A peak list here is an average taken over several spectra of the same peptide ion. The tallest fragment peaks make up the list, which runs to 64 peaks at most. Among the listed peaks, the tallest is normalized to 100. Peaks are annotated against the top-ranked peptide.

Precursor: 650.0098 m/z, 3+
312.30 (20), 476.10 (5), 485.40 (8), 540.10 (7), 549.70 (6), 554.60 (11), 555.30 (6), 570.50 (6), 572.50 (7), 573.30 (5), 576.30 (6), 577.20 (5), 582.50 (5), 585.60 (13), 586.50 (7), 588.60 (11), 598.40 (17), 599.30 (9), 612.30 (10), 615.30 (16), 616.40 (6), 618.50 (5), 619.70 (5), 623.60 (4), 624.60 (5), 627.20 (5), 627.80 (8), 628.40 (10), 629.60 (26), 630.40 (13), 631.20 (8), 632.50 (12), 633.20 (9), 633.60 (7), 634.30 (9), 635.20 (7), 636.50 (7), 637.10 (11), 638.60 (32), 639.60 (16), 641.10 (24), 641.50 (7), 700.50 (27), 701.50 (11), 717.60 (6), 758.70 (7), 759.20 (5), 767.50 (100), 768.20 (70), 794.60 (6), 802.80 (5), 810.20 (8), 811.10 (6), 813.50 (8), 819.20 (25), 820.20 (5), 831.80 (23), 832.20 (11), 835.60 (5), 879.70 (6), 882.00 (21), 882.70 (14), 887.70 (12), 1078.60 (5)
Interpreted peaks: 312.30 (y2 +HR), 835.60 (y7), 1078.60 (y9 +WG), 767.50 (y13^2), 831.80 (y14^2 +K), 882.00 (y15^2 +T), 612.30 (y16^3 +A), 641.50 (b12^2), 819.20 (b15^2 +LLE), 887.70 (b16^2 +H), 632.50 (b12-H2O^2), 588.60 (y15^3 or y10-H2O^2)
Sequence: NATKPSRDWGPALLEHR, 99%
Modified residues: none | Chemical formula: C85H134N28O25 | Share of listed intensity explained: 31% | Backbone bonds with an ion: 9 of 16 | From protein: Sodium- and chloride-dependent glycine transporter 1 (Slc6a9, P28572) | Position in protein: 578-594 | Taxon: Rattus norvegicus

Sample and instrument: The sample originates from Rattus norvegicus. Method used for fragmentation: CID. Fragments were measured at unit resolution, so match them within 0.5 m/z.